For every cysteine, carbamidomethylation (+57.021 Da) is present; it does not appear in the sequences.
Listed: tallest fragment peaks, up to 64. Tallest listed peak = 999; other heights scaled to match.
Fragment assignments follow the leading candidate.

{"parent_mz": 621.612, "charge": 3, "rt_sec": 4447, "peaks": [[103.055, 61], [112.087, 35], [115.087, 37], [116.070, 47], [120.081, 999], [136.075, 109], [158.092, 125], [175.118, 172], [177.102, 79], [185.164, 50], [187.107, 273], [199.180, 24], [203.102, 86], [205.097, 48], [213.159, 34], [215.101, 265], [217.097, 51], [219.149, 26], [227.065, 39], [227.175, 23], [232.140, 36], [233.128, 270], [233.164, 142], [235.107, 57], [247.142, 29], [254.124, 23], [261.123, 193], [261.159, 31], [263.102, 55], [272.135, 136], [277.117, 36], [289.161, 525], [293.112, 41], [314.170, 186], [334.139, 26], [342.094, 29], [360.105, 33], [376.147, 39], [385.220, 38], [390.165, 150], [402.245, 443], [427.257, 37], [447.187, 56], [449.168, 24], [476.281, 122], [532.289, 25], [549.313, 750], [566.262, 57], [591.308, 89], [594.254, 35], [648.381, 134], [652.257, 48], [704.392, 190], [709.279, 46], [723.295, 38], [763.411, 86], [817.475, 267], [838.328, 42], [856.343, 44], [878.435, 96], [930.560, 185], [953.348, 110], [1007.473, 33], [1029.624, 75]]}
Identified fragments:
- y1, 175.12
- y2, 232.14
- y3, 289.16
- y4, 402.25
- y5, 549.31
- y6, 648.38
- y7, 763.41
- y8, 878.44
- y9, 1007.47
- b2, 263.10
- b5, 652.26
- b6, 709.28
- b7, 856.34
- y1-17, 158.09
- y3-17, 272.14
- y4-17, 385.22
- y5-17, 532.29
- a2, 235.11
- internal GF-28, 177.10
- internal GF, 205.10
- internal VF-28, 219.15
- internal PY-28, 233.13
- internal FI-28, 233.16
- internal VF, 247.14
- internal PY, 261.12
- internal FI, 261.16
- internal FE, 277.12
- internal YE, 293.11
- internal EGF, 334.14
- internal EDD-18, 342.09
- internal EDD, 360.11
- internal DPY, 376.15
- internal PYE, 390.17
- internal PYEG, 447.19
- internal GFED, 449.17
- internal PYEGF, 594.25
- internal PYEGFE, 723.30
- immonium R-17, 112.09
- immonium F, 120.08
- immonium Y, 136.08
Shortlist: {"FDPYEGFEDDVFIGGR": "near certain"}
Modifications: none | Formula: C86H115N19O28 | Cleavages seen: 12 of 15 | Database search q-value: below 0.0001 | Measured neutral mass: 1861.814 Da | Residues whose order the peaks leave open: F1-D2, P3-E5
Likely interfering peptide: DVVILLDSITR, charge 2, m/z 622.37; its peaks: b2 215.10, b3 314.17, b4 427.26, y4 476.28, y5 591.31, y6 704.39, y7 817.48, y8 930.56, y9 1029.62

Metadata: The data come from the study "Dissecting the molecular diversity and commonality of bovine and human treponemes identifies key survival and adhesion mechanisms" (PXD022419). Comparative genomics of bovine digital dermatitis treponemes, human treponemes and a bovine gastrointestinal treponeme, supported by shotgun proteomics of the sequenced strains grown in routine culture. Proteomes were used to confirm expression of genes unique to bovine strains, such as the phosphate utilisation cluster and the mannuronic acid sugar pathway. Sample details: material: cell pellet. Cleaved with trypsin. Spectra from Q Exactive.